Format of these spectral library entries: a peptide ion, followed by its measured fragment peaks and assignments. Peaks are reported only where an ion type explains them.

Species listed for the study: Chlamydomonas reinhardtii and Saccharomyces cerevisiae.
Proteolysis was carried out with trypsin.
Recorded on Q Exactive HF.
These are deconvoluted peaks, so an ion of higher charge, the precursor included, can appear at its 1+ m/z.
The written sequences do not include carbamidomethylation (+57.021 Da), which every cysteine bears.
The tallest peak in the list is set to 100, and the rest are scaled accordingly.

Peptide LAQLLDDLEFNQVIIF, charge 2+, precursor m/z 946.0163
185.1293 <18> <b_2+>
279.1710 <57> <y_2+>
313.1873 <100> <b_3+>
390.1794 <33> <internal FNQ>
426.2733 <42> <b_4+>
539.3582 <35> <b_5+>
769.4136 <24> <b_7+>
1011.5426 <50> <b_9+>
1158.6071 <23> <b_10+>
Certainty: very strong, 99%